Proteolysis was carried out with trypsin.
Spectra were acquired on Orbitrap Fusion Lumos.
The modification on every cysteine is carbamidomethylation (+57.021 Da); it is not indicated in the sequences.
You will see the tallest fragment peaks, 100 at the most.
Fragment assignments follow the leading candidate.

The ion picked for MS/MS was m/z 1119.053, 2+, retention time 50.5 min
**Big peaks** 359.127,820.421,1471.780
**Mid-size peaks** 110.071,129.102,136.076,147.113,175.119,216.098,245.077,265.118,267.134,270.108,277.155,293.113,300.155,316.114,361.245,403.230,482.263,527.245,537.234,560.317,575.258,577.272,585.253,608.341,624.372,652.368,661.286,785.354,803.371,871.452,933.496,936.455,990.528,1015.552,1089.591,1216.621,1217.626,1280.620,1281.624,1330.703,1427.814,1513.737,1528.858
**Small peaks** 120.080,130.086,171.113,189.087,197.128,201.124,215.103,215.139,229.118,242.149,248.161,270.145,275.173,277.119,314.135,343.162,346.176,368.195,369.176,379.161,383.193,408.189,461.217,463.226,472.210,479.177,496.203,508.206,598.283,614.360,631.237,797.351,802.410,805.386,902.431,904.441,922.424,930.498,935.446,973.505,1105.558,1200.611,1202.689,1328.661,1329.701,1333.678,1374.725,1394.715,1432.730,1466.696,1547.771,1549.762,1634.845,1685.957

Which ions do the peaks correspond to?
120.080 [imm F] | 129.102 [y1-H2O] | 130.086 [y1-NH3] | 136.076 [imm Y] | 147.113 [y1] | 189.087 [b2] | 270.108 [internal PGD] | 270.145 [b3-H2O] | 277.155 [y2-NH3] | 314.135 [internal PDT] | 316.114 [internal DEA] | 383.193 [internal PGDI] | 479.177 [internal DEAY] | 482.263 [internal PGDIV] | 527.245 [internal PDTGGV] | 585.253 [b6-H2O] | 608.341 [y6] | 802.410 [y8-H2O] | 820.421 [y8] | 973.505 [y10-NH3] | 990.528 [y10] | 1089.591 [y11] | 1202.689 [y12] | 1374.725 [y14] | 1471.780 [y15] | 1634.845 [y16]

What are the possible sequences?
STVDEAYPGDIVGLPDTGGVFK
Est. probability: 0.99
Other possibilities: none in contention
Likely co-fragmented peptide: TNYEGLYIPFTPTSIM[+15.9949]DGAK, charge 2, m/z 1117.54; its peaks: 216.098 [b2] | 275.173 [y3] | 379.161 [b3] | 508.206 [b4] | 537.234 [y5] | 935.446 [y9] | 1280.620 [y12]